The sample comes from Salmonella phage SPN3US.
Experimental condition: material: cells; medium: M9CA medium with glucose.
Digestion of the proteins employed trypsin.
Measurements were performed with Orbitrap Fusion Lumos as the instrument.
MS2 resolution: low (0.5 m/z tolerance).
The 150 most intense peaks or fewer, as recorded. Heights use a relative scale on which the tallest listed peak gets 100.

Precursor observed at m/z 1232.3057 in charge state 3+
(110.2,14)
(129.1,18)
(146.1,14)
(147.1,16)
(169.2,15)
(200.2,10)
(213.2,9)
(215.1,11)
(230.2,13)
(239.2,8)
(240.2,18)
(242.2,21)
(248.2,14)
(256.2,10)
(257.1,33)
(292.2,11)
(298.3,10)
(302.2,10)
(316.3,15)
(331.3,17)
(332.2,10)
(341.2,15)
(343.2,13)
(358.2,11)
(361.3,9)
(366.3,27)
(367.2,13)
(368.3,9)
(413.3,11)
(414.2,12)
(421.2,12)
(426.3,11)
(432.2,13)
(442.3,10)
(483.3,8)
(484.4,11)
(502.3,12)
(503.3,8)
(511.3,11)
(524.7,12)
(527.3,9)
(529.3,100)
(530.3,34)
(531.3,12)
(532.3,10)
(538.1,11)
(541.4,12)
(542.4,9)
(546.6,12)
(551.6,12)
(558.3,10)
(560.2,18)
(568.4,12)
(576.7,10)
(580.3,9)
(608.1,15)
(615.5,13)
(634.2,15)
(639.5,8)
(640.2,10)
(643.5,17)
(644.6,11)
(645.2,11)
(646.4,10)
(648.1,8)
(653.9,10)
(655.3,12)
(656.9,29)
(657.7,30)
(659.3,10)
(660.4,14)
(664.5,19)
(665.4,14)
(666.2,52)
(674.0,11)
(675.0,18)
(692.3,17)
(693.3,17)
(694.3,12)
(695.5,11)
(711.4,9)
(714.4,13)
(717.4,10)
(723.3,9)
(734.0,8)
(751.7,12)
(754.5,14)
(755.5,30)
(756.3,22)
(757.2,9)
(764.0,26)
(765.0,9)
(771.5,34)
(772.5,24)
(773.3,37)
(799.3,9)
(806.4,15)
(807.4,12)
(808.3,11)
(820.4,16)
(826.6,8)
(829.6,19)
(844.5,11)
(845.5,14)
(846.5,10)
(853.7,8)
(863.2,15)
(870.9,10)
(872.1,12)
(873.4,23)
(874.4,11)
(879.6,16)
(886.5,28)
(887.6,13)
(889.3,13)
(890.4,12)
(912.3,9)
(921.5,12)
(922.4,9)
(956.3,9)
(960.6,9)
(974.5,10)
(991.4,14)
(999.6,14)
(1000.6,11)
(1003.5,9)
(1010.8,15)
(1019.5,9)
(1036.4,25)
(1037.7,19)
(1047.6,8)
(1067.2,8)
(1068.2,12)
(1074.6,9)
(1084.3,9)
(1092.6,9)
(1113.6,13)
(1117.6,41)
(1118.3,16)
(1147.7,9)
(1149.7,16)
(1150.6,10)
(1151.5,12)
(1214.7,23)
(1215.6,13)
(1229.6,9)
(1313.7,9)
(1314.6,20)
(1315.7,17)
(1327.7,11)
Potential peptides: {"QQPGHENVTQQTLTLTFNSSGVLTNIDNKPALTK": "99%"}
Mods: none
Molecular formula: C159H260N46O55
Error: -0.3 ppm
Intensity explained: 29%
Cleavages seen: 16 of 33
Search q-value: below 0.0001
Fragment matches: 129.1 [y1-H2O or b2(2+)] | 147.1 [y1] | 230.2 [y2-H2O] | 239.2 [b2-H2O] | 248.2 [y2] | 257.1 [b2] | 361.3 [y3] | 511.3 [y5-H2O] | 529.3 [y5] | 530.3 [y5 M+1] | 639.5 [y6-H2O] | 659.3 [b6-H2O] | 675.0 [b12(2+)] | 754.5 [y7-NH3] | 771.5 [y7] | 773.3 [b7-H2O] | 873.4 [b8-NH3] | 874.4 [b8-NH3 M+1] | 886.5 [y8] | 887.6 [y8 M+1] | 991.4 [b9] | 999.6 [y9] | 1000.6 [y9 M+1] | 1010.8 [y19(2+) or b18-H2O(2+)] | 1019.5 [b18(2+)] | 1067.2 [y20(2+)] | 1113.6 [y10] | 1117.6 [y21(2+)] | 1214.7 [y11] | 1215.6 [y11 M+1] | 1229.6 [b11-H2O] | 1327.7 [y12]